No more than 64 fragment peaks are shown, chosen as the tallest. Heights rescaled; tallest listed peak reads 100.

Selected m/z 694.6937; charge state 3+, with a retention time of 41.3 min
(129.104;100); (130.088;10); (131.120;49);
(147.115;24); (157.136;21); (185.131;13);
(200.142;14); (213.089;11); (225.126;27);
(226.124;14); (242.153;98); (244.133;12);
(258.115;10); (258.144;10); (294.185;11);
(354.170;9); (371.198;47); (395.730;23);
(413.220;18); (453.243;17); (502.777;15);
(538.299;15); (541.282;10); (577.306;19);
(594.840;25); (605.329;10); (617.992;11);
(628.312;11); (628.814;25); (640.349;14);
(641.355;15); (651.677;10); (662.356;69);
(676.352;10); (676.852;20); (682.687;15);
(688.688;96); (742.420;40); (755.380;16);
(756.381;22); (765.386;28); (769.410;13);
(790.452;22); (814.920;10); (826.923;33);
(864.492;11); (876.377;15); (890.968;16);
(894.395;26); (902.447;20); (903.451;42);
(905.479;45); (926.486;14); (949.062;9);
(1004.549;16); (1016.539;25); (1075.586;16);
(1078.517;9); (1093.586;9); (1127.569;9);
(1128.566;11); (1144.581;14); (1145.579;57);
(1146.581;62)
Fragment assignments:
ion	m/z
y5+	605.329
y6+ +G	662.356
y7+ +K	790.452
y7++	395.730
y8+ +D	905.479
y8++	453.243
y9+ +V	1004.549
y9++	502.777
y10+ +A	1075.586
y10++	538.299
y11++ +I	594.840
y14++ +YAD	769.410
y15++ +D	826.923
y16++ +K	890.968
y17++ +A	926.486
y17+++	617.992
y18+++ +T	651.677
b8+	894.395
b10+ +IA	1078.517
y4-NH3++	244.133
b2-H2O+	213.089
b8-H2O+	876.377
b17-NH3++	902.447
p-H2O+++	688.688
Leading candidate: ETAKDYADIAVDKGTEISR
Probability correct: 0.99
Lower-ranked matches: -
Modified residues: none
Calculated mass: 2081.0277 Da
Precursor error: +15.2 ppm
Matched intensity: 36%
Bonds covered: 12 of 18
Measured neutral mass: 2081.059 Da
Stretches of unproven order: Y6-D8, T15-R19
Likely co-fragmented peptide: LQELFDVQHEK (2+), giving y1+ 147.115, b2+ 242.153, b3+ 371.198, y3+ 413.220, y4+ 541.282, y5+ 640.349, y6+ 755.380, y9+ 1144.581

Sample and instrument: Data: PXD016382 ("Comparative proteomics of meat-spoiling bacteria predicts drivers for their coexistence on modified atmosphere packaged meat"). Proteins were cut into peptides with trypsin. Acquisition details: instrument Q Exactive HF-X, fragmentation HCD.